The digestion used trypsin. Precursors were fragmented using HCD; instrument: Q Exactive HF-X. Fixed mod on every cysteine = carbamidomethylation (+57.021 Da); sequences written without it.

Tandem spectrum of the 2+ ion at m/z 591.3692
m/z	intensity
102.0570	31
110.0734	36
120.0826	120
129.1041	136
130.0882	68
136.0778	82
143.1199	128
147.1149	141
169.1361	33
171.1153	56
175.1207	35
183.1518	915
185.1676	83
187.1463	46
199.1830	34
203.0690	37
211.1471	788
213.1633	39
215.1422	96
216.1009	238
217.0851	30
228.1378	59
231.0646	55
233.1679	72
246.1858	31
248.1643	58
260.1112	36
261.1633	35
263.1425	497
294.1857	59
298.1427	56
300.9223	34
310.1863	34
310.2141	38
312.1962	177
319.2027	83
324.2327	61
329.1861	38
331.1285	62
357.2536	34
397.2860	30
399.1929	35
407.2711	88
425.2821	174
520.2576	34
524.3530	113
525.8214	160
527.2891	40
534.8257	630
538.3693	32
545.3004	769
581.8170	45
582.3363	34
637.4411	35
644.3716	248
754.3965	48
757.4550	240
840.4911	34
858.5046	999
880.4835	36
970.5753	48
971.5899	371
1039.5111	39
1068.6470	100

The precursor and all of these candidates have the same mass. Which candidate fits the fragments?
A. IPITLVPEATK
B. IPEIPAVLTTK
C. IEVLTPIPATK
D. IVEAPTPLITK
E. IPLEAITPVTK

A = IPITLVPEATK. Per candidate, the matched b and y ions number 14 for A, 6 for B, 5 for C, 5 for D and 8 for E.

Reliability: 99%
Annotated peaks: y8 858.50, a2 183.15, b2 211.15, y5 545.30, y10(2+) 534.83, y9 971.59, y6 644.37, y7 757.46, PIT internal 312.20, b4 425.28, y10-18(2+) 525.82, y1 147.11, y1-18 129.10, PITLV internal 524.35, y10 1068.65, IT internal 215.14, b4-18 407.27, y3 319.20, LV-28 internal 185.17, y1-17 130.09, b3 324.23, PIT-18 internal 294.19, y2 248.16, PEA internal 298.14, IT-28 internal 187.15, y5-18 527.29, LV internal 213.16, LVP internal 310.21, PEAT internal 399.19, b6 637.44, y8-18 840.49, b5 538.37, E immonium 102.06, a4 397.29